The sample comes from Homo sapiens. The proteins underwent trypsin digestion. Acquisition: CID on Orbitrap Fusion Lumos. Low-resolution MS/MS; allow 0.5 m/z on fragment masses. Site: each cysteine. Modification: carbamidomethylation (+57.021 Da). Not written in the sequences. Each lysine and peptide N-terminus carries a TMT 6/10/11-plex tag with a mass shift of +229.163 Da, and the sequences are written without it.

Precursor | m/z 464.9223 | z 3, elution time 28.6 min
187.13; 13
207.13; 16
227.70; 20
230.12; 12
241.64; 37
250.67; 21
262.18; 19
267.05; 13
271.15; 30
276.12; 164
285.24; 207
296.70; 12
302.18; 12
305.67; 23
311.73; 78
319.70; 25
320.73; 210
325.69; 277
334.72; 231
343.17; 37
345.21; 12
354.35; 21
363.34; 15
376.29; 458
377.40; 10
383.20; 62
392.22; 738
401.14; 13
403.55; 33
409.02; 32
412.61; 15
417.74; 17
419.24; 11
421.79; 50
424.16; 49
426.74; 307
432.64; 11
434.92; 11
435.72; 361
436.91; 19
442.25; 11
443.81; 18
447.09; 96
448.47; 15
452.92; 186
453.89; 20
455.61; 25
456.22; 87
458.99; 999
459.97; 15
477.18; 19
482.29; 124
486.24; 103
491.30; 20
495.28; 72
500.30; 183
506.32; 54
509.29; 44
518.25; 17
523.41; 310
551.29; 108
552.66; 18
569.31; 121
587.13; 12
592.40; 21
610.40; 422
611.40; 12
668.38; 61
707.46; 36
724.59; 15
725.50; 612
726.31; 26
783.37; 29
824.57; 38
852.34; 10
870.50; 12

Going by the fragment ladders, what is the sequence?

The uncharged mass of the precursor at m/z 464.9223 (3+) is 1391.745 Da.

y ladder, starting at 19.018 for water plus a proton, read from the C-terminus:
y1 376.29: +357.27 = K(+229.16)
y2 523.41: +147.12 = F
y3 610.40: +86.99 = S
y4 725.50: +115.10 = D
y5 824.57: +99.07 = V
Last y ion to whole peptide (MH+): 568.18 = a gap of unknown composition

b series, reading in from the N-terminus, initial value a proton (1.007):
b2 482.29: +481.28 = maybe D + H, after taking off the terminal +229.16; order not shown
b3 569.31: +87.02 = S
b4 668.38: +99.07 = V
b5 783.37: +114.99 = D
Last b ion to whole peptide (MH+, less water): 591.37 = a gap of unknown composition

From these steps alone: [481.28]SVDSFK.

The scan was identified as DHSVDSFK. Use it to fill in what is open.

481.28: (+229.16)-DH, 481.249 by calculation
Calculated mass 1391.745 Da; observed 1391.745 Da.

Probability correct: 0.99
Explained peaks: b2(2+) 241.64 | b3(2+) 285.24 | y3(2+) 305.67 | b4-H2O(2+) 325.69 | b4(2+) 334.72 | y1 376.29 | y1 isotope 377.40 | b5-H2O(2+) 383.20 | b5(2+) 392.22 | b6-H2O(2+) 426.74 | b6(2+) 435.72 | y6(2+) 456.22 | parent-H2O(3+) 458.99 | b2 482.29 | b7-H2O(2+) 500.30 | y2-NH3 506.32 | b7(2+) 509.29 | y2 523.41 | b3-H2O 551.29 | b3 569.31 | y3-H2O 592.40 | y3 610.40 | y3 isotope 611.40 | b4 668.38 | y4-H2O 707.46 | y4 725.50 | y4 isotope 726.31 | b5 783.37 | y5 824.57